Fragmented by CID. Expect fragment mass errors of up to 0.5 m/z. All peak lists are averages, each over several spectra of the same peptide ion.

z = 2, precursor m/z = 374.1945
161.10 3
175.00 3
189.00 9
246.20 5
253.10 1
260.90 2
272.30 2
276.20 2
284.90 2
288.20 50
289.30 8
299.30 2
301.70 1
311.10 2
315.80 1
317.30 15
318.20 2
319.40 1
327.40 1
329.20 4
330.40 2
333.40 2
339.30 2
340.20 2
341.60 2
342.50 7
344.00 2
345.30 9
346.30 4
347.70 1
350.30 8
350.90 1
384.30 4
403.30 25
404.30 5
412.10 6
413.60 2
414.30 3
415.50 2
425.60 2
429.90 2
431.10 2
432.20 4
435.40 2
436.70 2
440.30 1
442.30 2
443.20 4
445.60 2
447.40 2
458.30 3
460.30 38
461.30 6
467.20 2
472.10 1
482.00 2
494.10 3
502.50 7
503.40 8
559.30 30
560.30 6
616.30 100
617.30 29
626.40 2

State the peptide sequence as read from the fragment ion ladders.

The precursor ion at m/z 374.1945 carries charge 2+, so its neutral mass is 746.374 Da.

Stepping through the y ions from the C-terminus, beginning from water plus a proton (19.018):
y2 288.20: +269.18 = a gap (could be L/I + R, in either order)
y3 403.30: +115.10 = D
y4 502.50: +99.20 = V
y5 559.30: +56.80 = G
y6 616.30: +57.00 = G
Taking the last y ion from MH+ leaves 131.08 = M

b series (read from the N-terminus; start 1.007, a proton):
b2 189.00: +187.99 = a gap (could be G + M, or S + T, in either order)
b3 246.20: +57.20 = G
b4 345.30: +99.10 = V
b5 460.30: +115.00 = D
Gap between the last b ion and the whole peptide (MH+, less water): 269.07 = a gap (could be L/I + R, in either order)

Putting the steps together: MGGVD(269.18 Da). This is not a full sequence.

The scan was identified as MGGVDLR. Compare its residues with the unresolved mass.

The gap of 269.18 is LR, calculated 269.185.
Its calculated mass is 746.375 Da, and the precursor gives 746.374.

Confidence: 99%
Ion assignments:
288.20,y2+
403.30,y3+
502.50,y4+
559.30,y5+
616.30,y6+
189.00,b2+
246.20,b3+
345.30,b4+
460.30,b5+
442.30,b5-H2O+
161.10,a2+
317.30,a4+
404.30,y3+ 13C
461.30,b5+ 13C
560.30,y5+ 13C
617.30,y6+ 13C